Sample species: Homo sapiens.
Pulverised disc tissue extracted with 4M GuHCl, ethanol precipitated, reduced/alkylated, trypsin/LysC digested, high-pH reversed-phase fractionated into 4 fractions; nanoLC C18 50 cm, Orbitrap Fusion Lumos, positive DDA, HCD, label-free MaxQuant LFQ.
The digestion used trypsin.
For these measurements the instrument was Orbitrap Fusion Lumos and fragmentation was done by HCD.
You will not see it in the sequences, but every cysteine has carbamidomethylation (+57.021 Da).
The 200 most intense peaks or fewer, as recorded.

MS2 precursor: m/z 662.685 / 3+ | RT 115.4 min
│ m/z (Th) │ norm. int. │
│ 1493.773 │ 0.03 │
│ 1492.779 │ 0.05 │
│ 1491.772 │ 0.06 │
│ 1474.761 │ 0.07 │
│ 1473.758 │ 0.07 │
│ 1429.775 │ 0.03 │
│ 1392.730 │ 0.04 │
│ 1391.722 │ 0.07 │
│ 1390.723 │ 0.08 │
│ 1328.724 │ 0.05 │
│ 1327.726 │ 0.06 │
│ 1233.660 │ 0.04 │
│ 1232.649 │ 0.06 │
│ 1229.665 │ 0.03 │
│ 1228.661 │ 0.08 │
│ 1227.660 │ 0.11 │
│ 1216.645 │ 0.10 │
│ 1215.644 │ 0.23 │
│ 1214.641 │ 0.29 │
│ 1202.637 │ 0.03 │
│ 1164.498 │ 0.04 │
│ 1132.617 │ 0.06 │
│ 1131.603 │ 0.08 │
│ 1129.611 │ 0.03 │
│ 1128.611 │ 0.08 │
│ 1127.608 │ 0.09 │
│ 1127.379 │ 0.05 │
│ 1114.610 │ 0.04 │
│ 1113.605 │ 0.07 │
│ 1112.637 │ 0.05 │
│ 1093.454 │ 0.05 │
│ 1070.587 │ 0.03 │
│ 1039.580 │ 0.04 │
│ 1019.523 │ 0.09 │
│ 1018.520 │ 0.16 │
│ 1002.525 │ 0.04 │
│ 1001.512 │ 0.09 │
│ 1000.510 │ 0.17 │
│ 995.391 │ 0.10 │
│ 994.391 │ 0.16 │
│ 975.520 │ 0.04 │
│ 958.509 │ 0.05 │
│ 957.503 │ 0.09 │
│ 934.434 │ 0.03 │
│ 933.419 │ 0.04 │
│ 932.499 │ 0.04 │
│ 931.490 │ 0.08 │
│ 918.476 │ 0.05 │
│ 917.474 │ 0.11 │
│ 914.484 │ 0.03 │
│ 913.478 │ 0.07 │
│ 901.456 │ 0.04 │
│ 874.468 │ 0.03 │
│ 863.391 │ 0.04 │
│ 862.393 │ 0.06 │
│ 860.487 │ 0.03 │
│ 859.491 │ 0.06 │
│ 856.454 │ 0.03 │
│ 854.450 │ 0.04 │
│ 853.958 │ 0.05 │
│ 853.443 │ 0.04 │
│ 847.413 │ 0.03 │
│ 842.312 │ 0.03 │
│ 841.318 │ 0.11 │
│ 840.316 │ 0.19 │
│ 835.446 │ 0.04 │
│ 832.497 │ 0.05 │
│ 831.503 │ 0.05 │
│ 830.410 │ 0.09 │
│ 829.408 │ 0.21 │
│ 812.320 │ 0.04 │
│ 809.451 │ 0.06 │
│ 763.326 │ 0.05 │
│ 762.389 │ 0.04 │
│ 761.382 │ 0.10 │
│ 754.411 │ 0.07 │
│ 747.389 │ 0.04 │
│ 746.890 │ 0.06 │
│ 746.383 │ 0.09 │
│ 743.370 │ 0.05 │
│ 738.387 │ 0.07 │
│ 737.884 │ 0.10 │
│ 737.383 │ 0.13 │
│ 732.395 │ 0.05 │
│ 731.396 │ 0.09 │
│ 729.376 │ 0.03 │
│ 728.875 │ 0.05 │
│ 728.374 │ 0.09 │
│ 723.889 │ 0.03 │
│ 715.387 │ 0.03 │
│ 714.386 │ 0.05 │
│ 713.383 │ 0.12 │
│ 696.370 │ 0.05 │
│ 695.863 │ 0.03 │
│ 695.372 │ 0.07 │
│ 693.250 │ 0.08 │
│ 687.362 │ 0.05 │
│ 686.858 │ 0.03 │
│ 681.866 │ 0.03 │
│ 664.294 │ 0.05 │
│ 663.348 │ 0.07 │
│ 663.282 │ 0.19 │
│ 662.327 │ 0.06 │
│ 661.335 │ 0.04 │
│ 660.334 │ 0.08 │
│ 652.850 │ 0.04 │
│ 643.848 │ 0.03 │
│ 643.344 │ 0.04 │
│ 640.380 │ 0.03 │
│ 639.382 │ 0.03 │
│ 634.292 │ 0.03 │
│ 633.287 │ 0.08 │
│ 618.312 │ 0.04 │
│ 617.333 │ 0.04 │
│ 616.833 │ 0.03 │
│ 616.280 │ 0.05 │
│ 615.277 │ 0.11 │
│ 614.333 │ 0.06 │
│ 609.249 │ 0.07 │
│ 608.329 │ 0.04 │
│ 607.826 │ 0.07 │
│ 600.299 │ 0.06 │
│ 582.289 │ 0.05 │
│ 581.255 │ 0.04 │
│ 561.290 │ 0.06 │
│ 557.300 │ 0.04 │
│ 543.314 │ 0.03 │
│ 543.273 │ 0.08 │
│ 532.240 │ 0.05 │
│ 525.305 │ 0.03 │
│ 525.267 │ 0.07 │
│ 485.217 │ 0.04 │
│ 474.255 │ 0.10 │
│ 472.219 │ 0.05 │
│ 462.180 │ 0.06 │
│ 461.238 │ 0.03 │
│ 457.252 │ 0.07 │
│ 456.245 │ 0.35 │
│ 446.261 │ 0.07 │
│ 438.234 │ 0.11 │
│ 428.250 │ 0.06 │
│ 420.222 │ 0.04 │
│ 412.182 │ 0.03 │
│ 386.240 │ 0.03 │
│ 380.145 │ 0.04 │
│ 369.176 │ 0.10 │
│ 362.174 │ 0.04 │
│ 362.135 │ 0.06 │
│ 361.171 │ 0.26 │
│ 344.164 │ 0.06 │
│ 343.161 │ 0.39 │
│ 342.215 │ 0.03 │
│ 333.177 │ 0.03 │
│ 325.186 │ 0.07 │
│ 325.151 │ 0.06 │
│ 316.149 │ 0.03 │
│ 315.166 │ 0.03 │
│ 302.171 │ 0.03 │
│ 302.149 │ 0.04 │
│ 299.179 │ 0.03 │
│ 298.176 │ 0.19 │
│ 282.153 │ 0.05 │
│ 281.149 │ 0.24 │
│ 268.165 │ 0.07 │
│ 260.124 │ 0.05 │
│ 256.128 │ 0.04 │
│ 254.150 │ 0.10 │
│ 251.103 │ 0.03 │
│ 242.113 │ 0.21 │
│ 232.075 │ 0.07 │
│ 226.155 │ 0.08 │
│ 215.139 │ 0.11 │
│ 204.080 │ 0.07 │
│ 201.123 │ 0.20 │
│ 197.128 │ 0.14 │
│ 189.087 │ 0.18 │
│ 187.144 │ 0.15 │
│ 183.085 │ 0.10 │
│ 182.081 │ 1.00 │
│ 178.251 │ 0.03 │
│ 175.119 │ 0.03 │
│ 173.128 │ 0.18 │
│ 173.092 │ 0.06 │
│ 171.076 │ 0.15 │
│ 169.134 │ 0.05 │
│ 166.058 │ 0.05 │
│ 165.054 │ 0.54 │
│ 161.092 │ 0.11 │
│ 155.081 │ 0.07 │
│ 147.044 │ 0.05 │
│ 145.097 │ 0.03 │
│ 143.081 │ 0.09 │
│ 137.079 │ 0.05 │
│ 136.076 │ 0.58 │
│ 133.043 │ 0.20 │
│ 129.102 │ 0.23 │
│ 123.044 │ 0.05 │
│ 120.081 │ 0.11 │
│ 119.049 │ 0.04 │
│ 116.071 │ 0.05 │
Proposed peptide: STATISGLKPGVDYTITVY, 99%
Formula: C90H144N20O30
Calculated monoisotopic mass: 1985.0357 Da
Intensity explained: 46%
Protein: Fibronectin (FN1, P02751)
Species: Homo sapiens
Measured neutral mass: 1985.033 Da
Peptide ends: one end was not made by the enzyme
Order not shown by the fragments: S1-T2, P10-V12, I16-T17
Annotated peaks: 182.081 -> y1 | 281.149 -> y2 | 713.383 -> y13²⁺ | 189.087 -> b2 | 260.124 -> b3 | 361.171 -> b4 | 474.255 -> b5 | 561.290 -> b6 | 618.312 -> b7 | 731.396 -> b8 | 859.491 -> b9 | 1112.637 -> b12 | 1227.660 -> b13 | 614.333 -> b13²⁺ | 1390.723 -> b14 | 695.863 -> b14²⁺ | 1491.772 -> b15 | 746.383 -> b15²⁺ | 171.076 -> b2-H2O | 242.113 -> b3-H2O | 343.161 -> b4-H2O | 456.245 -> b5-H2O | 543.273 -> b6-H2O | 600.299 -> b7-H2O | 686.858 -> b14-H2O²⁺ | 1473.758 -> b15-H2O | 737.383 -> b15-H2O²⁺ | 161.092 -> a2 | 333.177 -> a4 | 446.261 -> a5 | 145.097 -> internal TA-CO | 155.081 -> internal PG | 173.092 -> internal TA | 173.128 -> internal IS-CO | 187.144 -> internal TI-CO | 197.128 -> internal TI-H2O | 201.123 -> internal IS | 215.139 -> internal TI | 226.155 -> internal KP | 254.150 -> internal PGV | 302.171 -> internal TIS | 362.135 -> internal DYT-H2O | 369.176 -> internal PGVD | 380.145 -> internal DYT | 386.240 -> internal SGLK | 532.240 -> internal PGVDY | 633.287 -> internal PGVDYT | 136.076 -> Y immonium | 137.079 -> Y immonium isotope | 183.085 -> y1 isotope | 282.153 -> y2 isotope | 344.164 -> b4-H2O isotope | 362.174 -> b4 isotope | 457.252 -> b5-H2O isotope | 634.292 -> internal PGVDYT isotope | 687.362 -> b14-H2O²⁺ isotope | 696.370 -> b14²⁺ isotope | 732.395 -> b8 isotope | 737.884 -> b15-H2O²⁺ isotope | 738.387 -> b15-H2O²⁺ 2nd isotope | 746.890 -> b15²⁺ isotope | 747.389 -> b15²⁺ 2nd isotope | 860.487 -> b9 isotope | 1228.661 -> b13 isotope | 1229.665 -> b13 2nd isotope | 1391.722 -> b14 isotope | 1392.730 -> b14 2nd isotope | 1474.761 -> b15-H2O isotope | 1492.779 -> b15 isotope | 1493.773 -> b15 2nd isotope